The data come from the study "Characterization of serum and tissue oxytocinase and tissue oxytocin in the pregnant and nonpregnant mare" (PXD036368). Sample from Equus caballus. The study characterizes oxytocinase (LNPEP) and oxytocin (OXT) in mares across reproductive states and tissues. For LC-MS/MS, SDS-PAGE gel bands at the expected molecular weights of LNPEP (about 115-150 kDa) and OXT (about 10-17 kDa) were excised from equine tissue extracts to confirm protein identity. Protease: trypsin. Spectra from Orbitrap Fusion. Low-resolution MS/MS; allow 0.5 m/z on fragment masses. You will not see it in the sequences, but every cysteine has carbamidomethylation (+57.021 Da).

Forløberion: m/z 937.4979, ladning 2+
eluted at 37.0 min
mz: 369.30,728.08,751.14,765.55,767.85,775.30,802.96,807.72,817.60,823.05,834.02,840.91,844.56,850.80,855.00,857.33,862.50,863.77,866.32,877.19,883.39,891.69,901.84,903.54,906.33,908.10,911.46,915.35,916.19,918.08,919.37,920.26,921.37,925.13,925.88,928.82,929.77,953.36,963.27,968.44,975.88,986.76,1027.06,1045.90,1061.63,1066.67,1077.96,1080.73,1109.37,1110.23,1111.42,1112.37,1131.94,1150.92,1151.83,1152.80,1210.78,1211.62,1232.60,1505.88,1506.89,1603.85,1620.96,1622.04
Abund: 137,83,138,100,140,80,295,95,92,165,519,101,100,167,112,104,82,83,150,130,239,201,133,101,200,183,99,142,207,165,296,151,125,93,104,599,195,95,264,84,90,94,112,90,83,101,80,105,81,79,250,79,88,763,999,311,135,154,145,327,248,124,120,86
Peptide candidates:
1. RPDFAVTGQWEVVTLR 0.55
2. AFSLYCRLSIHLQHK at M+1 0.05
3. anything else 0.40
More than one peptide fits the precursor and some of the fragments.
Peak assignments under the best match: 928.82 is precursor-18^2; 1505.88 is y13; 1506.89 is y13 M+1; 369.30 is b3; 1603.85 is y14-17; 1620.96 is y14; 844.56 is b8; 1622.04 is y14 M+1